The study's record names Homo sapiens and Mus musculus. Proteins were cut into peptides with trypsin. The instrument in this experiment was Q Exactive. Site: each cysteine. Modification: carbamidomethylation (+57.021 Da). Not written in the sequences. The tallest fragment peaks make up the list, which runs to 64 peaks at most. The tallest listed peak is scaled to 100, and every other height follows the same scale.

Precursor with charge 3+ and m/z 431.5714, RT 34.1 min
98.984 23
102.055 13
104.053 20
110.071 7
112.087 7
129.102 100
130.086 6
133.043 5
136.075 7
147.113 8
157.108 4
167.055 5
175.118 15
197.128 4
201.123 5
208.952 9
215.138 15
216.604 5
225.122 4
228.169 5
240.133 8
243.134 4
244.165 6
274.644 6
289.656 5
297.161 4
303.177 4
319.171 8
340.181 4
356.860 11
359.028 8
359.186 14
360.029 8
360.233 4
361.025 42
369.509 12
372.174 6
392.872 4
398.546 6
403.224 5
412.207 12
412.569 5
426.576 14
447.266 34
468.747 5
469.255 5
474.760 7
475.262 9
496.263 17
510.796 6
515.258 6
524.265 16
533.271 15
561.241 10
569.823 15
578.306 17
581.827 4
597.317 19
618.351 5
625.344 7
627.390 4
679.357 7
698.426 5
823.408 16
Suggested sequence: VKEIGSTMSGRK
Est. probability: 0.99
Error: +0.4 ppm
Bonds covered: 9 of 11
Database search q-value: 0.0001
Precursor neutral mass: 1291.692 Da
Residues the ladder does not order: G5-S6, G10-R11
Fragment annotation: 102.055 [imm E] | 104.053 [imm M] | 112.087 [imm R-NH3] | 129.102 [y1-H2O] | 130.086 [y1-NH3] | 147.113 [y1] | 228.169 [b2] | 289.656 [y5++] | 340.181 [y6++] | 360.233 [y3] | 398.546 [y11+++] | 412.207 [y8++] | 447.266 [y4] | 468.747 [y9++] | 524.265 [y10-H2O++] | 533.271 [y10++] | 578.306 [y5] | 597.317 [y11++] | 679.357 [y6] | 823.408 [y8]